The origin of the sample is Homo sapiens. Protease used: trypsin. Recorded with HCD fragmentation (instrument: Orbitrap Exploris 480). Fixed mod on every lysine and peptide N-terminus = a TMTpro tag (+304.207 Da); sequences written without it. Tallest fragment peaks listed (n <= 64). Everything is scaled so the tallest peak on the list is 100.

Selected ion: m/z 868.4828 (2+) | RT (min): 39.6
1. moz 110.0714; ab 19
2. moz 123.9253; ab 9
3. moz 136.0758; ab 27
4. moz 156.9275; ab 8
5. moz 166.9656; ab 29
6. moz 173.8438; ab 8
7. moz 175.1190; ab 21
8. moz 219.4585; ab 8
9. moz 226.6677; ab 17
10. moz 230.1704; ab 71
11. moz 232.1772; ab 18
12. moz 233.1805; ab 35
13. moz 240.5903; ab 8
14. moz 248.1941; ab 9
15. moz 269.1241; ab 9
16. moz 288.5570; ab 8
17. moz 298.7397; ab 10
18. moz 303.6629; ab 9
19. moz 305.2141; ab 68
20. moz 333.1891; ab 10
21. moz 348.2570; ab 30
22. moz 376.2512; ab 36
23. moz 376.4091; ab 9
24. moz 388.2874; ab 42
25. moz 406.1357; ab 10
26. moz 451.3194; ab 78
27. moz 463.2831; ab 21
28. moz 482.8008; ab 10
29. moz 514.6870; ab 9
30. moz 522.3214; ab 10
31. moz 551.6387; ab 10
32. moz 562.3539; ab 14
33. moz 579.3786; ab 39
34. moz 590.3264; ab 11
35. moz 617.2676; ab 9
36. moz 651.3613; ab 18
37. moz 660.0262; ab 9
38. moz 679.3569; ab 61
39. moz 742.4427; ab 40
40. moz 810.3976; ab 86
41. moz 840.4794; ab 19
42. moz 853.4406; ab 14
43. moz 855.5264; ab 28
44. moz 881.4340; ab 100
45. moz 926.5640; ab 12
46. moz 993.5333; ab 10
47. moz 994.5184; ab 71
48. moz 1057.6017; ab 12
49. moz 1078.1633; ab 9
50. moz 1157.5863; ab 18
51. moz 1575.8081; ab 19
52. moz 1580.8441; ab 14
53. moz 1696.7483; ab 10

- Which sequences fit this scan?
  ASSEMALYQK
How sure: secure

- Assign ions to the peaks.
  136.0758 Y immonium
305.2141 intact tag
348.2570 a1
376.2512 b1
451.3194 y1
463.2831 b2
522.3214 a3
562.3539 y2-NH3
579.3786 y2
651.3613 a4
679.3569 b4
742.4427 y3
810.3976 b5
853.4406 a6
855.5264 y4
881.4340 b6
926.5640 y5
994.5184 b7
1057.6017 y6
1157.5863 b8

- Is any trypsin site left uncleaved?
  Missed sites: 0.

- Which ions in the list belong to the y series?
  y1, y2, y3, y4, y5 and y6.